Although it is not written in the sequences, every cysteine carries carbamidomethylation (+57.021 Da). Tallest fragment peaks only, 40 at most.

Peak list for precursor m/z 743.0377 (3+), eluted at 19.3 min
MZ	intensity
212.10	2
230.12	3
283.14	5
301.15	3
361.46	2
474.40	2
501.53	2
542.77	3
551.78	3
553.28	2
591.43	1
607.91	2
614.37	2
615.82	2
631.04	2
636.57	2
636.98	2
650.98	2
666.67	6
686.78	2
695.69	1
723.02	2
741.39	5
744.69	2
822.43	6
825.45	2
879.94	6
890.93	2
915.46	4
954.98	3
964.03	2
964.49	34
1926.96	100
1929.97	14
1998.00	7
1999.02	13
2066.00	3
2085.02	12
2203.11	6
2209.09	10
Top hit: AASAPAN(+0.98)GGAEVKPYTPPQASNK, probability 90%
Formula: C96H151N27O34 | Error: -0.2 ppm | Intensity explained: 64% | Bond coverage: 9 of 22 | From protein: Peptidase, M23/M37 family (BruAb1_0900, Q57DL9)
Fragment ions: {"y7": 741.39, "y10^2+": 551.78, "y11^2+": 615.82, "y16^2+": 822.43, "y17^2+": 879.94, "y18^2+": 915.46, "y19": 1926.96, "y20": 1998.00, "y20^3+": 666.67, "y21": 2085.02, "b4": 301.15, "y10-18^2+": 542.77, "y19-18^2+": 954.98, "b3-18": 212.10, "b4-18": 283.14, "y20 13C": 1999.02}

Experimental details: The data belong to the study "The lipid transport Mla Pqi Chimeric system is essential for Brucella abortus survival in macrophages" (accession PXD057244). The biological source of the sample is Brucella abortus. Experimental condition: material: cell lysate; extract: Strep-tag affinity pull-down of MpcA (MagStrep XT beads). enzyme=trypsin. MS instrument: timsTOF Pro.